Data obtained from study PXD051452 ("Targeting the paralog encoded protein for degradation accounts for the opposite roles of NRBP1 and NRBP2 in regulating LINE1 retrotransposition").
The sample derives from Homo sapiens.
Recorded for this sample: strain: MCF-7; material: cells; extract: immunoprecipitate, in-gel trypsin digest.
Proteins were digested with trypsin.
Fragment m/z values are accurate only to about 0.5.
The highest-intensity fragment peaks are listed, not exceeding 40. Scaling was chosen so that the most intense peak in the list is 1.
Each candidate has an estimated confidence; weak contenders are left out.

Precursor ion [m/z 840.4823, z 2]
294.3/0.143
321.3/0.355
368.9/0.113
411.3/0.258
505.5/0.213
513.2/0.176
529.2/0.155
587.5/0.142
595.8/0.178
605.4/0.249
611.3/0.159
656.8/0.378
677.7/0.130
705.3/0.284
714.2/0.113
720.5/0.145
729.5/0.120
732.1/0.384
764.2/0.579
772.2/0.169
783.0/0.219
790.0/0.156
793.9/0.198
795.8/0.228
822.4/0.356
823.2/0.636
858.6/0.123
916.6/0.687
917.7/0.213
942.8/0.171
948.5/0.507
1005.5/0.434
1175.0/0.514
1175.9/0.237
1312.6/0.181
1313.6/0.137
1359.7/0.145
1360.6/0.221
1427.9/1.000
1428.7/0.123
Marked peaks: 321.3: y3 +SSK, 505.5: y5 +IA, 732.1: y8 +GAV, 916.6: y10 +AL, 1312.6: y14, 656.8: y14++, 1427.9: y15 +D, 764.2: b7, 948.5: b9 +AL, 1005.5: b10 +G, 1359.7: b14, 917.7: y10 iso1, 1313.6: y14 iso1, 1428.7: y15 iso1
First choice: [Delta:H(2)C(2)]-ILDPEGLALGAVIASSK (0.40)
Neutral mass: 1678.950 Da